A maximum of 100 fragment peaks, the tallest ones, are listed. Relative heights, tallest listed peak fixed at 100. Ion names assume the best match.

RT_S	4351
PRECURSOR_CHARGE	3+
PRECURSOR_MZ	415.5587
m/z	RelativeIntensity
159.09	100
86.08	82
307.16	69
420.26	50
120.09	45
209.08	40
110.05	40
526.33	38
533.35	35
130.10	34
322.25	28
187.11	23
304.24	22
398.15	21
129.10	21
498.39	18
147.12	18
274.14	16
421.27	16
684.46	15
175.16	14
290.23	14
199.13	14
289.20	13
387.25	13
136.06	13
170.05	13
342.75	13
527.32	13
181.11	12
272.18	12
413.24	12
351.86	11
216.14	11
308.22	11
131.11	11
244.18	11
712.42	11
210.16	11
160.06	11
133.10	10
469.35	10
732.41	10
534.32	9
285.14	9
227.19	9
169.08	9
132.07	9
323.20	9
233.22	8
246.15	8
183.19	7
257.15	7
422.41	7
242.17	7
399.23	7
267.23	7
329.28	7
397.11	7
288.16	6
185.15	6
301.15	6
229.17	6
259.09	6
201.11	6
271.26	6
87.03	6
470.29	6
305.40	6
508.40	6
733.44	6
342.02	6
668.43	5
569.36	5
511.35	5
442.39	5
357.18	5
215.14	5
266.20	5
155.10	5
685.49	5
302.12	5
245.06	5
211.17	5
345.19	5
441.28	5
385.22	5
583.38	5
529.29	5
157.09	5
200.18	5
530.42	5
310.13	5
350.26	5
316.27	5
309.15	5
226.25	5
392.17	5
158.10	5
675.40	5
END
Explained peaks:
m/z 86.08: L/I immonium
m/z 110.05: H immonium
m/z 120.09: F immonium
m/z 129.10: y1-H2O
m/z 130.10: y1-NH3
m/z 147.12: y1
m/z 159.09: W immonium
m/z 181.11: a2
m/z 209.08: b2
m/z 289.20: y2-H2O
m/z 304.24: b3-H2O
m/z 307.16: y2
m/z 322.25: b3
m/z 413.24: b7++
m/z 420.26: y3
m/z 421.27: y3 isotope
m/z 469.35: b4
m/z 526.33: b5
m/z 527.32: b5 isotope
m/z 533.35: y4
m/z 534.32: y4 isotope
m/z 712.42: b6
Putative IDs:
- HALFGWIIC(cam)K: 0.99
PTMs: carbamidomethylation on C9 | Calculated monoisotopic mass: 1243.6536 Da | Share of listed intensity explained: 53% | Cleavages seen: 8 of 9 | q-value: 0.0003 | Protein's organism: Toxoplasma gondii | Measured neutral mass: 1243.654 Da | Stretches of unproven order: H1-A2

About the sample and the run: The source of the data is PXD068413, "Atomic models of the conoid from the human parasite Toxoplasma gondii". The sample comes from Toxoplasma gondii. The proteins underwent trypsin digestion. Data acquired on Orbitrap Eclipse. Fragments were measured at unit resolution, so match them within 0.5 m/z.